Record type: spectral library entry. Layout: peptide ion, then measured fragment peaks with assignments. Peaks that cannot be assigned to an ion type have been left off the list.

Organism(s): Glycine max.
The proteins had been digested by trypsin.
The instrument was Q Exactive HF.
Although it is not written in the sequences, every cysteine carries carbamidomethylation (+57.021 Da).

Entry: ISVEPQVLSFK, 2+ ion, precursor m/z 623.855
86.097 100 immonium L/I
101.071 7 immonium Q
102.056 5 immonium E
120.081 44 immonium F
129.102 12 y1-H2O
130.086 6 y1-NH3
147.113 10 y1
159.113 11 internal-SV-CO
173.128 21 a2
183.112 7 b2-H2O
187.108 7 internal-SV
201.123 31 b2
226.118 14 internal-PQ
229.118 9 internal-VE
282.181 16 b3-H2O
325.187 13 internal-PQV
381.213 9 y3
409.743 8 y7^2
438.272 5 internal-PQVL
494.297 10 y4
593.368 6 y5
818.476 33 y7
947.517 6 y8
1133.622 6 y10
P(correct): 99%

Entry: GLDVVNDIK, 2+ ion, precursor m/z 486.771
72.082 32 immonium V
84.081 13 immonium K-NH3
86.097 100 immonium L/I
87.056 2 immonium N
88.040 5 immonium D
129.102 18 y1-H2O
130.086 4 y1-NH3
143.118 88 a2
147.113 13 y1
171.113 23 b2
187.108 15 internal-DV-CO
199.144 4 internal-VV
215.103 6 internal-DV
229.118 2 internal-LD
230.077 3 internal-ND
260.197 13 y2
286.139 17 b3
329.144 13 internal-VND
343.161 2 internal-NDI
375.223 5 y3
489.268 8 y4
588.335 12 y5
802.429 11 y7
P(correct): 99%

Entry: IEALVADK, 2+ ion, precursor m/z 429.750
72.081 16 immonium V
84.045 6 immonium E-H2O
84.081 7 immonium K-NH3
86.097 100 immonium L/I
102.055 10 immonium E
129.102 12 y1-H2O
130.086 7 y1-NH3
147.113 11 y1
157.133 4 internal-AL-CO
185.128 5 internal-AL
215.139 19 a2
225.123 3 b2-H2O
243.133 8 b2
262.139 6 y2
284.196 3 internal-ALV
314.171 5 b3
333.176 10 y3
432.244 6 y4
616.366 6 y6
P(correct): 99%

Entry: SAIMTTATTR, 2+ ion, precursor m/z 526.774
74.061 7 immonium T
86.097 100 immonium L/I
104.053 5 immonium M
131.081 10 a2
158.092 2 y1-NH3
159.077 14 b2
173.093 2 internal-TA
175.119 11 y1
244.164 4 a3
272.160 10 b3
377.214 3 y3
448.250 5 y4
549.302 8 y5
650.347 24 y6
763.377 2 y7-H2O
781.384 20 y7
P(correct): 99%